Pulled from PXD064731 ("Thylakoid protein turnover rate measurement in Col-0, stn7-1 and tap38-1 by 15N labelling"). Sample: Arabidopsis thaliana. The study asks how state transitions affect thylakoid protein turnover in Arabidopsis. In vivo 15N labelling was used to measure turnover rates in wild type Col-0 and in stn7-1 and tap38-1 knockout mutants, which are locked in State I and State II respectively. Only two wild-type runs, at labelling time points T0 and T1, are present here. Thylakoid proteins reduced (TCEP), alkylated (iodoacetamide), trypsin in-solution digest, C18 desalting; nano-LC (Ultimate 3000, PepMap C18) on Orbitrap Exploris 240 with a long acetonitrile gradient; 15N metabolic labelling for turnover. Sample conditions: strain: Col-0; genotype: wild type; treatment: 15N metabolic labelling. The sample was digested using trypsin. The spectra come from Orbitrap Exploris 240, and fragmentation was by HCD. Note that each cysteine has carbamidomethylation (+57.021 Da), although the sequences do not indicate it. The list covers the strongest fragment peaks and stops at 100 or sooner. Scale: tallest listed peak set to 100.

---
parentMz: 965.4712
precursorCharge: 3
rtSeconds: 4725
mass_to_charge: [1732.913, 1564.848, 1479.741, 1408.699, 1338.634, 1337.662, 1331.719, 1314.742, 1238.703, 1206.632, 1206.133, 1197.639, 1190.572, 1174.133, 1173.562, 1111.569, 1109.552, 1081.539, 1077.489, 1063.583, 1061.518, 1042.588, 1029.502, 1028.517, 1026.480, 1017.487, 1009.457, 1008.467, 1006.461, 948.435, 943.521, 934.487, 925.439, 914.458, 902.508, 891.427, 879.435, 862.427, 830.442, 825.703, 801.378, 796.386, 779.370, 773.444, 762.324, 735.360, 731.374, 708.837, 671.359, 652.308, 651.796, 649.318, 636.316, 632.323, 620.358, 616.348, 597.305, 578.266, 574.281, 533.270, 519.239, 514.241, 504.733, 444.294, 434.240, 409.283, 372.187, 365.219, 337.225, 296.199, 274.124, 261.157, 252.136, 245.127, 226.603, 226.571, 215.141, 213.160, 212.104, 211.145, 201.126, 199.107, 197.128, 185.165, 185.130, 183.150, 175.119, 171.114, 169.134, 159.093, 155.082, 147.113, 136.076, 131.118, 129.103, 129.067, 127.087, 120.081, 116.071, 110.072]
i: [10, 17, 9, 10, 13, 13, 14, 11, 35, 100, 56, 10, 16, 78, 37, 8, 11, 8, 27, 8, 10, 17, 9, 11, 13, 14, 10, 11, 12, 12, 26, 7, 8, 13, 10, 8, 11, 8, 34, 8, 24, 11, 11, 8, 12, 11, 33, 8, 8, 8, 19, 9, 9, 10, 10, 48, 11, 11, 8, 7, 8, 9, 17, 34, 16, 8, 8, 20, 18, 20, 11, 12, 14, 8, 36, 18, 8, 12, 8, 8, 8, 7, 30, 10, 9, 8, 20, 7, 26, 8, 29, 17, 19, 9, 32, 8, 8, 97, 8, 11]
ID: LCACKPISEQDLAAFIADCVLEENK (confident, 99%)
Chemical formula: C123H200N32O42S3
Intensity explained: 23%
Residues the ladder does not order: L1-C2, A3-I7, S8-D11, C19-V20
Assignments:
120.08 F immonium
129.10 y1-H2O
147.11 y1
261.16 y2
274.12 b2
372.19 y3-H2O
519.24 y4
632.32 y5
651.80 b11++
779.37 b14++
891.43 y7
1006.46 y8
1017.49 y18-H2O++
1026.48 y18++
1077.49 y9
1173.56 y10-NH3
1190.57 y10
1337.66 y11
1408.70 y12
1479.74 y13